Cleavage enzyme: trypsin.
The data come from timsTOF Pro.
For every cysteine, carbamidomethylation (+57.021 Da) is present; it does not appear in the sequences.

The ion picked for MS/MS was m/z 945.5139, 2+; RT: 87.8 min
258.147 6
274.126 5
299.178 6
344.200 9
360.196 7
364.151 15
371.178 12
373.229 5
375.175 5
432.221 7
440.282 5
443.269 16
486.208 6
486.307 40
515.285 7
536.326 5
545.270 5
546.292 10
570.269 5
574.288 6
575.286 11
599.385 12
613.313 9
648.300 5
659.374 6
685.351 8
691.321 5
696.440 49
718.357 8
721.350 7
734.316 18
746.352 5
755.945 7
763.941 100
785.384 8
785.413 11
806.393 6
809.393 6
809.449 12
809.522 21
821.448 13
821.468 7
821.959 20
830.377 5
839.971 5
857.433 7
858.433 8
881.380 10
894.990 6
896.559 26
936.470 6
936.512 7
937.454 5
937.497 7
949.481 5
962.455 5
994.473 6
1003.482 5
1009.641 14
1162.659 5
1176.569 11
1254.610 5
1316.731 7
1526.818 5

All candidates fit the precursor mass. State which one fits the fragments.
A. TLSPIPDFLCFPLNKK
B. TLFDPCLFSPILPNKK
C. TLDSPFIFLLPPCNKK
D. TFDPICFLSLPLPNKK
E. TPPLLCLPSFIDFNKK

D, that is, TFDPICFLSLPLPNKK.

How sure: very high
Fragment ions: 486.31 (y4), 599.39 (y5 +L), 696.44 (y6 +P), 809.52 (y7 +L), 896.56 (y8 +S), 1009.64 (y9 +L), 1316.73 (y11 +CF), 763.94 (y13^2 +PI), 821.45 (y14^2 +D), 894.99 (y15^2 +F), 364.15 (b3 +TFD), 574.29 (b5 +PI), 734.32 (b6 +C), 881.38 (b7 +F), 994.47 (b8 +L), 1176.57 (b10-18), 546.29 (a5), 936.51 (parent-18^2), 718.36 (PICFLS internal)